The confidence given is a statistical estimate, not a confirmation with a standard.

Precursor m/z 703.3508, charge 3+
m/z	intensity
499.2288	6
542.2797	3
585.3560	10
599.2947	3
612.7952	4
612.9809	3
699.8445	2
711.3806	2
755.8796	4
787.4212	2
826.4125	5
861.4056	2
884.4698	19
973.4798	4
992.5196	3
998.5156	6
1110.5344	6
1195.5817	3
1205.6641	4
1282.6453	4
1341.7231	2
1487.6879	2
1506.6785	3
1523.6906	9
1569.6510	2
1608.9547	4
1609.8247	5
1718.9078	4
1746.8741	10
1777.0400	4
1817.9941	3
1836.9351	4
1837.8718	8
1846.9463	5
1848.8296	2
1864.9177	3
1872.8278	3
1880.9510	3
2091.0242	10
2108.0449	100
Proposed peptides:
1. FDVHVIDFHNPSDPVEIK | very strong, 99%
Modifications: none
Monoisotopic mass: 2107.0375 Da
Precursor error: -3.3 ppm
Intensity explained: 72%
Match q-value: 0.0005
Protein match: Peptidyl-prolyl cis-trans isomerase FKBP10 (Fkbp10, Q61576)
Protein's organism: Mus musculus
Order taken from the database: F1-V3, S12-D13, P14-E16, I17-K18
Fragment ions:
b4: 499.2288
y5: 585.3560
b10(2+): 612.7952
b6: 711.3806
y13(2+): 755.8796
y7: 787.4212
b7: 826.4125
y8: 884.4698
b8: 973.4798
y9: 998.5156
b9: 1110.5344
y11: 1282.6453
b13-NH3: 1506.6785
b13: 1523.6906
y14: 1609.8247
y15: 1746.8741
b16: 1848.8296
precursor: 2108.0449

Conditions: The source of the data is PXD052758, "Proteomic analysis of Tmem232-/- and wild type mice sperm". The sample is from Mus musculus. The study asks how loss of the transmembrane protein TMEM232 causes immotile, malformed sperm and male infertility in mice. Sperm from caudal epididymides of three Tmem232 knockout and three wild-type adult mice were compared by TMT-labelled quantitative proteomics. Conditions of this sample: material: sperm from caudal epididymis; time: 8 weeks old; multiplexed genotypes: Tmem232 knockout and wild type. The digest was prepared with trypsin. These spectra were measured on timsTOF Pro. Peaks come from MaxQuant's processed lists, in which most multiply charged fragments are given as 1+.